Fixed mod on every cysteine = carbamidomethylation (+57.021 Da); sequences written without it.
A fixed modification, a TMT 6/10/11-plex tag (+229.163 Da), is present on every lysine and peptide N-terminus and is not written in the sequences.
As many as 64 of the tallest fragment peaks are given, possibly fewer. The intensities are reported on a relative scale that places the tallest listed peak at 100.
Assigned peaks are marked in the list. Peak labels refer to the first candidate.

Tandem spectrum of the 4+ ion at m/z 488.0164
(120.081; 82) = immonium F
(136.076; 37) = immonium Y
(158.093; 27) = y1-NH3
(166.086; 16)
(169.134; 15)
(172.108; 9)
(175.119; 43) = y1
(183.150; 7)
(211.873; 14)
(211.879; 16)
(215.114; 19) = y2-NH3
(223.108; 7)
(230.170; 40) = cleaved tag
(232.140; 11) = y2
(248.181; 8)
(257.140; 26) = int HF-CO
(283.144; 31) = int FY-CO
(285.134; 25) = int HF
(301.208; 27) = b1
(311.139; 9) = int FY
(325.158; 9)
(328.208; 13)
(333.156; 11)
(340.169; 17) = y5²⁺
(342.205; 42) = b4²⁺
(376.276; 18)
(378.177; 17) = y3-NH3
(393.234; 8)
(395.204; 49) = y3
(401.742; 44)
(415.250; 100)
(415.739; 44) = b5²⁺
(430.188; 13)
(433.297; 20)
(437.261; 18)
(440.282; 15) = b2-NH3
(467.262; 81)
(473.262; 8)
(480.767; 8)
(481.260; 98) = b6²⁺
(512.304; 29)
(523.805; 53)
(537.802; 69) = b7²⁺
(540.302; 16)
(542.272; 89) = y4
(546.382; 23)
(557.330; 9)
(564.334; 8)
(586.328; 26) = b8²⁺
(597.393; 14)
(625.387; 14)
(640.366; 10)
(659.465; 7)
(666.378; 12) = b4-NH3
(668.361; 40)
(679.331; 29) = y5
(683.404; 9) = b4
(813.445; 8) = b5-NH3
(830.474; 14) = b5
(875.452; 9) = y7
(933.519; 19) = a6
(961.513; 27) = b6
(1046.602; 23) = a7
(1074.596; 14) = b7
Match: ARPEFMLPVHFYGR
Confidence: 99%
Calculated monoisotopic mass: 1948.0344 Da | Explained intensity: 60% | Bonds covered: 11 of 13 | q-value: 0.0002 | From protein: Glycogen phosphorylase, liver form (Pygl, Q9ET01) | Location: 193-206 | Neutral mass: 1948.036 Da | Order not shown by the fragments: R2-E4

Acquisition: Organism(s): Mus musculus. Experimental condition: material: liver. The digest was prepared with trypsin. What were the spectra measured on? Q Exactive HF.